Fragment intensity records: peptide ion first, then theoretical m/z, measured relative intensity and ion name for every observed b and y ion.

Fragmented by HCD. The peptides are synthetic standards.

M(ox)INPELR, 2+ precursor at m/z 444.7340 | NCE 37
175.119 → 47 y1
257.653 → 10 y4(2+)
261.127 → 19 b2
288.203 → 90 y2
375.170 → 7 b3
417.246 → 9 y3
514.298 → 100 y4
628.341 → 78 y5
741.425 → 12 y6

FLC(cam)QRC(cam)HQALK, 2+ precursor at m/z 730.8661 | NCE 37
147.113 → 26 y1
260.197 → 24 y2
261.160 → 15 b2
331.234 → 12 y3
501.723 → 36 b7(2+)
565.753 → 100 b8(2+)
600.790 → 10 y9(2+)
601.271 → 36 b9(2+)
657.332 → 9 y10(2+)
657.813 → 12 b10(2+)
705.350 → 17 b5
865.381 → 11 b6
1002.440 → 36 b7
1130.498 → 16 b8

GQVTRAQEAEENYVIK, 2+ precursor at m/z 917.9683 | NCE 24
147.113 → 23 y1
186.087 → 3 b2
260.197 → 57 y2
359.265 → 19 y3
522.329 → 4 y4
542.305 → 5 b5
600.286 → 4 b11(2+)
636.372 → 21 y5
657.308 → 39 b12(2+)
738.839 → 100 b13(2+)
741.400 → 6 b7
765.414 → 14 y6
788.374 → 58 b14(2+)
844.916 → 26 b15(2+)
870.443 → 24 b8
941.480 → 10 b9
965.494 → 19 y8
1070.522 → 25 b10
1199.565 → 14 b11
1313.608 → 14 b12
1476.671 → 12 b13
1575.740 → 27 b14
1688.824 → 5 b15

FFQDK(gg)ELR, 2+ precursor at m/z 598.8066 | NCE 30
175.119 → 17 y1
288.203 → 18 y2
295.144 → 16 b2
417.246 → 5 y3
423.203 → 4 b3
451.738 → 9 y6(2+)
525.272 → 30 y7(2+)
659.383 → 20 y4
774.410 → 54 y5
902.469 → 100 y6
909.410 → 4 b6
1049.537 → 17 y7

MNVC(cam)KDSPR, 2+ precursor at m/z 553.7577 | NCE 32
175.119 → 9 y1
246.091 → 92 b2
272.172 → 12 y2
345.159 → 27 b3
359.204 → 55 y3
381.682 → 23 y6(2+)
431.216 → 40 y7(2+)
474.231 → 42 y4
488.237 → 55 y8(2+)
505.190 → 4 b4
602.326 → 45 y5
748.312 → 14 b6
762.356 → 100 y6
835.344 → 2 b7
861.425 → 53 y7
975.468 → 22 y8

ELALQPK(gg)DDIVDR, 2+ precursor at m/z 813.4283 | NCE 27
175.119 → 4 y1
243.134 → 9 b2
290.146 → 2 y2
314.171 → 20 b3
389.214 → 3 y3
427.255 → 9 b4
502.298 → 3 y4
536.275 → 24 y8(2+)
555.314 → 8 b5
600.304 → 4 y9(2+)
617.325 → 3 y5
656.846 → 5 y10(2+)
692.365 → 7 y11(2+)
732.352 → 4 y6
974.490 → 4 y7
1071.543 → 100 y8
1199.601 → 17 y9
1312.686 → 4 y10
1383.723 → 3 y11

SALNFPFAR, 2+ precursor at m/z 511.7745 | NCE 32
159.076 → 24 b2
175.119 → 8 y1
245.642 → 4 y4(2+)
246.156 → 2 y2
272.160 → 11 b3
319.176 → 4 y5(2+)
376.198 → 2 y6(2+)
386.203 → 5 b4
393.224 → 6 y3
490.277 → 100 y4
533.272 → 5 b5
637.346 → 56 y5
751.389 → 86 y6
848.430 → 3 b8
864.473 → 31 y7